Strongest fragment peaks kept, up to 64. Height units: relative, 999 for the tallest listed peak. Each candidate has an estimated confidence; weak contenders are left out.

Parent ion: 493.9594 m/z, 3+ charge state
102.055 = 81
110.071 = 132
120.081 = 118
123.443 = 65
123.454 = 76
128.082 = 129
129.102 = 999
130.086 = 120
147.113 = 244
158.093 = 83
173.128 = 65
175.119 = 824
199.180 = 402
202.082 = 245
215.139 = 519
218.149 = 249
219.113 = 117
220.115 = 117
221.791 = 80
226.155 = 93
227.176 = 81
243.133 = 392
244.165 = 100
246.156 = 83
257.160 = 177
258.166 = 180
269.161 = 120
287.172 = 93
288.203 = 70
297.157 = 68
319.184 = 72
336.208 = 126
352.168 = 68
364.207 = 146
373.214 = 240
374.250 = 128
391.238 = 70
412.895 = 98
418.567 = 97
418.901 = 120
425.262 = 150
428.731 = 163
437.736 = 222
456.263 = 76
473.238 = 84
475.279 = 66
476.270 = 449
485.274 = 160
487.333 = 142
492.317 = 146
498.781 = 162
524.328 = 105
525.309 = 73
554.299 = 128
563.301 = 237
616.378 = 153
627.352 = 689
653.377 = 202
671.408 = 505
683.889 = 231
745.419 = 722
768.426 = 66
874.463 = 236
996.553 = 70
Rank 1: LLKESGAKEVHIR (near certain)
Modifications: none
Formula: C65H114N20O19
Calculated mass: 1478.8569 Da
Explained intensity: 33%
Bond coverage: 10 of 12
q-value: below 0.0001
Protein match: Amidophosphoribosyltransferase (PPAT, Q06203)
Protein's organism: Homo sapiens
Precursor neutral mass: 1478.856 Da
Order taken from the database: S5-A7
Marked peaks:
102.055,imm. E
110.071,imm. H
158.093,y(1)-NH3
175.119,y(1)
199.180,a(2)
227.176,b(2)
257.160,int(GAK)
288.203,y(2)
391.238,y(6)^2+
418.567,y(11)^3+
418.901,y(11)^3+ iso1
425.262,y(3)
456.263,y(12)^3+
498.781,y(9)^2+
524.328,y(4)
554.299,y(10)-H2O^2+
563.301,y(10)^2+
627.352,y(11)^2+
653.377,y(5)
683.889,y(12)^2+
996.553,y(9)

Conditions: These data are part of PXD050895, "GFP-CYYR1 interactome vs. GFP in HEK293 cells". The sample was prepared from Homo sapiens. GFP-Trap pull-down from transfected HEK293 lysates, on-bead trypsin/LysC digestion, C18 StageTip desalting; nanoLC (50 cm C18, 91 min gradient) on Q Exactive HF-X, data-dependent top-20 HCD, label-free quantification. Experimental condition: strain: HEK293; material: cell lysate; extract: GFP-Trap affinity pull-down. Protease: trypsin. Run on Q Exactive HF-X, fragmented with HCD.